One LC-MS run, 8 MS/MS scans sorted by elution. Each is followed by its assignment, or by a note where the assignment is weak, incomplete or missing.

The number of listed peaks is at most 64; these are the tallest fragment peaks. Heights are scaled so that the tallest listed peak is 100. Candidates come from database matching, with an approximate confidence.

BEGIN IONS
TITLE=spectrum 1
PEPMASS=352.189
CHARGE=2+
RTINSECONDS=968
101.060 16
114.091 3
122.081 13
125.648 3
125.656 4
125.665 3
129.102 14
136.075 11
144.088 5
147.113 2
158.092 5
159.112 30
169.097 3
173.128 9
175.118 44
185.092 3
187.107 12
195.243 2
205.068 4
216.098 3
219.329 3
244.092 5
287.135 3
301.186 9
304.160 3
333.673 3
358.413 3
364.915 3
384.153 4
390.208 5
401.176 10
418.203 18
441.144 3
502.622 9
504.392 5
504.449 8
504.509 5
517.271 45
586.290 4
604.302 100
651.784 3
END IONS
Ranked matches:
- VSVADGR, 90%
Modified residues: none | Monoisotopic mass: 702.3661 Da | Matched intensity: 63% | Source protein: IgGFc-binding protein (FCGBP, Q9Y6R7) | Organism: Homo sapiens | Precursor neutral mass: 702.363 Da
Labelled peaks:
y1-NH3	158.09
a2	159.11
b2-H2O	169.10
y1	175.12
b2	187.11
int(ADG)	244.09
y4-NH3	401.18
y4	418.20
y5	517.27
y6-H2O	586.29
y6	604.30

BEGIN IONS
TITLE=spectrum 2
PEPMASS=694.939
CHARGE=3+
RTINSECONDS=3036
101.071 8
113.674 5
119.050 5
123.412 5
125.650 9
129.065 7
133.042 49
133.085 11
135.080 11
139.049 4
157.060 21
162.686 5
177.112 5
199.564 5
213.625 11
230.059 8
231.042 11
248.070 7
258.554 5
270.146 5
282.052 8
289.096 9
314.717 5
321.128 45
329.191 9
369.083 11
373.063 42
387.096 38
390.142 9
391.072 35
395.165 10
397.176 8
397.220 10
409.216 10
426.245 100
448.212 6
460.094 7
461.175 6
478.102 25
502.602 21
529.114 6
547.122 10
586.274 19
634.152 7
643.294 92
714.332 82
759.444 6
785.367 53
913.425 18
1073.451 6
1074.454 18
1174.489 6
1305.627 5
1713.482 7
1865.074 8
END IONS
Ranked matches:
- C[Pyro-carbamidomethyl]SC[Carbamidomethyl]SSSSGLTC[Carbamidomethyl]QAAGC[Carbamidomethyl]PPGR, 75%
- none of these, 25%
Precursor neutral mass: 2081.795 Da
Labelled peaks:
imm Q	101.07
int(AG)	129.07
imm C(cam)	133.04
y4++	213.63
int(SC[Carbamidomethyl]-H2O)	230.06
b2	231.04
int(SC[Carbamidomethyl])	248.07
int(C[Carbamidomethyl]Q)	289.10
y3	329.19
b3-H2O	373.06
int(TC[Carbamidomethyl]Q)	390.14
b3	391.07
y4-NH3	409.22
y4	426.25
b4-H2O	460.09
int(TC[Carbamidomethyl]QA)	461.18
b4	478.10
b5-H2O	547.12
y5	586.27
b6-H2O	634.15
y6	643.29
y7	714.33
y8	785.37
y9	913.43
y10	1073.45

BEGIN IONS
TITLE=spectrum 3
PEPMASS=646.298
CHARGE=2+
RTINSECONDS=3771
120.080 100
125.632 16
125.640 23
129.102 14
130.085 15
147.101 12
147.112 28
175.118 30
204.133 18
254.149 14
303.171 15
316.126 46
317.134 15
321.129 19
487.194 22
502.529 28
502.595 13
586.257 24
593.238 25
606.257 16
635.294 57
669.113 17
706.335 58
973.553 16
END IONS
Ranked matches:
- QGFGN[Ammonia-loss]VATNTDGK, 55%
- Q[Ammonia-loss]GFGNVATNTDGK, 15%
- none of these, 30%
Same sequence; the site is what is uncertain.
Precursor neutral mass: 1290.581 Da
Labelled peaks for the first candidate:
imm F	120.08
y1-H2O	129.10
y1-NH3	130.09
y1	147.11
y2	204.13
b3-NH3	316.13
b5	487.19
b6	586.26
y6	635.29
y7	706.34

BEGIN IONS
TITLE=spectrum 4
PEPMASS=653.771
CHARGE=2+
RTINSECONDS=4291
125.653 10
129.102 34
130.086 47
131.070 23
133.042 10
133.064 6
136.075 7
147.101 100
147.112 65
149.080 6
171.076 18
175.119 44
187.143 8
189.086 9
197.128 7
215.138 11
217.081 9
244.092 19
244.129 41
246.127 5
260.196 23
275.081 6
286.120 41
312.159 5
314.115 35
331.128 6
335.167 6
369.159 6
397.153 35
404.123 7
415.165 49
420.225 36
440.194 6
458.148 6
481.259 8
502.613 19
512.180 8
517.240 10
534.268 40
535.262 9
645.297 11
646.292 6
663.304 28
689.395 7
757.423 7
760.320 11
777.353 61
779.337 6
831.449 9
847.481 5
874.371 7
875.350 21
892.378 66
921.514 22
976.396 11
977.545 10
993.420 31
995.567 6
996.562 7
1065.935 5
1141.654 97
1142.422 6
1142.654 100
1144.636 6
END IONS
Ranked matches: no peptide assigned
Precursor neutral mass: 1305.527 Da

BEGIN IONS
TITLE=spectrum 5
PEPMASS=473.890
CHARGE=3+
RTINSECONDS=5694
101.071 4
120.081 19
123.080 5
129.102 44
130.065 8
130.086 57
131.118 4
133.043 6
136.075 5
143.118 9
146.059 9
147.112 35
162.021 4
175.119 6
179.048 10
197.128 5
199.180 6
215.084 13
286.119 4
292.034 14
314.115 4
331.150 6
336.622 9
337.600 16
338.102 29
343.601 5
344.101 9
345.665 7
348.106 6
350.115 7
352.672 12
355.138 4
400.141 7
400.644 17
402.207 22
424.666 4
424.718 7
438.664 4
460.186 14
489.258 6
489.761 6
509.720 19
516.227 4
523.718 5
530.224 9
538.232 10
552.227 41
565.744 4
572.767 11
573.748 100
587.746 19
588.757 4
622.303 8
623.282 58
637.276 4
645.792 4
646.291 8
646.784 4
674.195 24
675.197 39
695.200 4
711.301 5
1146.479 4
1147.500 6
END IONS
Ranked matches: no reliable match
Precursor neutral mass: 1418.648 Da

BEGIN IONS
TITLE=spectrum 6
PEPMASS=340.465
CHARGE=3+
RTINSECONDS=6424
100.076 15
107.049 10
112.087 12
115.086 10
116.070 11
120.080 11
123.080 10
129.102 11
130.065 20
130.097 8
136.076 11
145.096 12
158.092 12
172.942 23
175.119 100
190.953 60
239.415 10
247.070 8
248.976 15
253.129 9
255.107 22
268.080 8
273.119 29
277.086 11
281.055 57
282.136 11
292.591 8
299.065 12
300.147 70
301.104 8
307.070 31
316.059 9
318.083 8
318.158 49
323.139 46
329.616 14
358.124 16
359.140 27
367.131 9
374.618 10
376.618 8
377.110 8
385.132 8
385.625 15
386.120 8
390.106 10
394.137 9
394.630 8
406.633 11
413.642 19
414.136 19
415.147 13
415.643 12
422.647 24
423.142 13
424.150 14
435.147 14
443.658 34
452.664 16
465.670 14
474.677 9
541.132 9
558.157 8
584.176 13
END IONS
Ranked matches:
- ATNYNAGDR + a calcium ion in place of two protons (+37.947 Da) (site open), 90%
Source protein: Lysozyme C (LYZ, P61626) | Organism: Homo sapiens | Precursor neutral mass: 1018.373 Da
Labelled peaks:
imm R-NH3	112.09
imm Y	136.08
a2	145.10
y1-NH3	158.09
y1	175.12
y5-NH3++	277.09
y6-H2O++	358.12
y6++	367.13
y7-H2O++	415.15
y7-NH3++	415.64
y7++	424.15
y8-H2O++	465.67
y8++	474.68

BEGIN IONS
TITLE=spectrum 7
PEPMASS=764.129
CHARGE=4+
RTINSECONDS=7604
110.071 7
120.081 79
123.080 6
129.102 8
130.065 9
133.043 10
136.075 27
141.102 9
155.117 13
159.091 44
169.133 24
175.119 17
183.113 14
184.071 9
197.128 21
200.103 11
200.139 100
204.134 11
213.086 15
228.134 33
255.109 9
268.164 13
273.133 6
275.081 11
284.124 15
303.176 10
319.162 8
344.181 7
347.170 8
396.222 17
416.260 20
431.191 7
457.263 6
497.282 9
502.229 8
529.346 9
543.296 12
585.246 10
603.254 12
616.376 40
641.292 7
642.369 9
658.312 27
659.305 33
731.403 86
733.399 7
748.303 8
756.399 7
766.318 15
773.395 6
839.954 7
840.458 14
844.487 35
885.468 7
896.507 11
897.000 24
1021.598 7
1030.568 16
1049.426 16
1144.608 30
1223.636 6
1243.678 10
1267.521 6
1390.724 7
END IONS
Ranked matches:
- GGC[Carbamidomethyl]ASGLYPDAFAPVAQFVNWIDSIIQR as its M+1 isotope, 99%
Modified residues: carbamidomethylation on C3 | Monoisotopic mass: 3051.4913 Da | Matched intensity: 58% | Source protein: Neutrophil elastase (ELANE, P08246) | Organism: Homo sapiens | Precursor neutral mass: 3052.487 Da (M+1 peak)
Labelled peaks:
imm F	120.08
imm C(cam)	133.04
imm Y	136.08
imm W	159.09
int(PV-CO)	169.13
y1	175.12
int(PV)	197.13
int(AQ)	200.10
int(PD)	213.09
int(APV)	268.16
b3	275.08
int(PDA)	284.12
y2	303.18
int(AQF)	347.17
int(PVAQ)	396.22
y3	416.26
int(PDAF)	431.19
int(WIDS)	502.23
y4	529.35
b7-H2O	585.25
b7	603.25
y5	616.38
y6	731.40
b8-H2O	748.30
b8	766.32
y7	844.49
y8	1030.57
b11	1049.43
y9	1144.61
y10	1243.68

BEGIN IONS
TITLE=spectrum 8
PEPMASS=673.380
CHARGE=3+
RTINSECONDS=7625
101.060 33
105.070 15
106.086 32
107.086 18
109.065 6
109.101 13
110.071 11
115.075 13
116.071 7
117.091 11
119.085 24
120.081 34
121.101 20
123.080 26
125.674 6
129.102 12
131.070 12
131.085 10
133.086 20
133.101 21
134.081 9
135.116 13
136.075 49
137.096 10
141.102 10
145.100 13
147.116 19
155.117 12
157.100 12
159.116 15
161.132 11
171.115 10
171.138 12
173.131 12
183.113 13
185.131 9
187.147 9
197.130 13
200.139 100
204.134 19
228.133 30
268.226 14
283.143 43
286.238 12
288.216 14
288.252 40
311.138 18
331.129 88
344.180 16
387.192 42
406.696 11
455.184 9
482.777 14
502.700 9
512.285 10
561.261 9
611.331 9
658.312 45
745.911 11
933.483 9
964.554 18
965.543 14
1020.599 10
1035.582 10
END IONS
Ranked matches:
- NIITEIIHSILLPNQN[Deamidated]GK, 45%
- NIITEIIHSILLPN[Deamidated]QNGK, 5%
- none of these, 50%
Same sequence; the site is what is uncertain.
Precursor neutral mass: 2017.118 Da
Labelled peaks for the first candidate:
imm H	110.07
y1-H2O	129.10
a2	200.14
y2	204.13
b2	228.13
y5	561.26
y11++	611.33
y6	658.31

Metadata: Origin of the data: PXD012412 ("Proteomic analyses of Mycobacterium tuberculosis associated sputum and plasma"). Species in the dataset: Mycobacterium tuberculosis and Homo sapiens. Recorded for this sample: extract: FASP tryptic digest. Protein cleavage by trypsin. Instrument: Q Exactive (fragmentation by HCD).